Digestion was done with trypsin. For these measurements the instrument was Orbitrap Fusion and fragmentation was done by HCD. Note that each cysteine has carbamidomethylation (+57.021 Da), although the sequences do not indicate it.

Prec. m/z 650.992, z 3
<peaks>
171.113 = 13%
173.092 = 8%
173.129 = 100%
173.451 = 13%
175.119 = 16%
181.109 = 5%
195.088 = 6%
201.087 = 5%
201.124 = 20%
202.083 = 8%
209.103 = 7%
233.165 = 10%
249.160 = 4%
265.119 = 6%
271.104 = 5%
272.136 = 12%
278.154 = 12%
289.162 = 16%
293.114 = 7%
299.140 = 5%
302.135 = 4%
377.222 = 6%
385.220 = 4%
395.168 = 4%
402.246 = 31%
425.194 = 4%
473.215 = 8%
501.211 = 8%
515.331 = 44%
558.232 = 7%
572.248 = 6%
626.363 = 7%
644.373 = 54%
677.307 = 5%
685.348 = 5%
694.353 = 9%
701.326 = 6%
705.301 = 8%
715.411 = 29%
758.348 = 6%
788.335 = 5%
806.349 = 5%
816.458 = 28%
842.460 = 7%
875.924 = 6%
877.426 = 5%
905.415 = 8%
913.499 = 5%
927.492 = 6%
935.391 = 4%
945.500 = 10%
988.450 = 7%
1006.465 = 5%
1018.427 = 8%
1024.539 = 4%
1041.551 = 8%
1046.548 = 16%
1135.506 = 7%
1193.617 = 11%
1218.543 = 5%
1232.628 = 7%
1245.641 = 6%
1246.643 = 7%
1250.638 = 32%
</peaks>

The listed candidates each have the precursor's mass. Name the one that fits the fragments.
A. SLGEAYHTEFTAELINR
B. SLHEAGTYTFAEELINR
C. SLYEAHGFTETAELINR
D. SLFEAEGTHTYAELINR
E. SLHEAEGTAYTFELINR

Chosen: C (SLYEAHGFTETAELINR). Ion types: b and y; matched: 13 for A, 7 for B, 19 for C, 9 for D and 7 for E.

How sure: 99%
Fragment annotation: 173.129 [a(2)+] | 644.373 [y(5)+] | 515.331 [y(4)+] | 1250.638 [y(11)+] | 402.246 [y(3)+] | 715.411 [y(6)+] | 816.458 [y(7)+] | 201.124 [b(2)+] | 289.162 [y(2)+] | 175.119 [y(1)+] | 1046.548 [y(9)+] | 272.136 [y(2)-NH3+] | 1193.617 [y(10)+] | 945.500 [y(8)+] | 694.353 [y(12)++] | 905.415 [b(8)+] | 173.092 [internal TA] | 501.211 [internal YEAH] | 209.103 [internal AH] | 293.114 [internal YE] | 988.450 [b(9)-H2O+] | 1135.506 [b(10)+] | 626.363 [y(5)-H2O+] | 1232.628 [y(11)-H2O+] | 265.119 [internal YE-CO] | 195.088 [internal HG] | 875.924 [y(15)++] | 927.492 [y(8)-H2O+] | 758.348 [b(7)+] | 701.326 [b(6)+] | 877.426 [a(8)+] | 1218.543 [b(11)-H2O+] | 201.087 [internal EA] | 181.109 [internal AH-CO] | 1006.465 [b(9)+] | 685.348 [y(12)-H2O++] | 395.168 [internal EAHG] | 302.135 [internal ETA] | 385.220 [y(3)-NH3+]